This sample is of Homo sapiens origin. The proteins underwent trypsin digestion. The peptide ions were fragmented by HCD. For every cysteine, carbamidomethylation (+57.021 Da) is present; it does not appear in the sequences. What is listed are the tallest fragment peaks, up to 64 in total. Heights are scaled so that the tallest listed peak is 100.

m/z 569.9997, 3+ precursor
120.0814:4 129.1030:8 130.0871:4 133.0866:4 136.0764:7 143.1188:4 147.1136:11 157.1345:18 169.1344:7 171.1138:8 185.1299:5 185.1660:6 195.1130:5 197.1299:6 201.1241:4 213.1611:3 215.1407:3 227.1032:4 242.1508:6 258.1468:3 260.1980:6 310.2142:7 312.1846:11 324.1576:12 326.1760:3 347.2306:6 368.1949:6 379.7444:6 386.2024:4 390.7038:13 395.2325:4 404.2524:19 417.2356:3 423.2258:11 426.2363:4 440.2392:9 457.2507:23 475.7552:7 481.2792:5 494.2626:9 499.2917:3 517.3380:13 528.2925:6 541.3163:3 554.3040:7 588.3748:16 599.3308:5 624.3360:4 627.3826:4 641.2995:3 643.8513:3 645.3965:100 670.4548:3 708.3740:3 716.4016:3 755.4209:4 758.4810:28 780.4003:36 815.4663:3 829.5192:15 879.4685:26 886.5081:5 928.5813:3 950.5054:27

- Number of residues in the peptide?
  A total of 17 residues.

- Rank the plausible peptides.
  PVIM[Oxidation]PPEVAIGALGSIK (prob. 0.99)

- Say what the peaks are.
  129.10  y1-18
130.09  y1-17
143.12  int(VA-28)
147.11  y1
157.13  int(AI-28)
169.13  a2
171.11  int(VA)
185.13  int(AI)
185.17  int(VI-28)
195.11  int(PP)
197.13  b2
201.12  int(SI)
213.16  int(VI)
227.10  int(PE)
242.15  int(AIG)
258.15  int(LGS)
260.20  y2
310.21  b3
324.16  int(PPE)
347.23  y3
379.74  y8(2+)
404.25  y4
423.23  int(PPEV)
457.25  b4
494.26  int(PPEVA)
517.34  y5
554.30  b5
588.37  y6
627.38  y7-18
645.40  y7
716.40  b7-64
758.48  y8
780.40  b7
815.47  b8-64
829.52  y9
879.47  b8
886.51  b9-64
928.58  y10
950.51  b9

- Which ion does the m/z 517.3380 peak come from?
  The peak at m/z 517.3380 is assigned to y5, which represents the last 5 residues (LGSIK), charge 1+.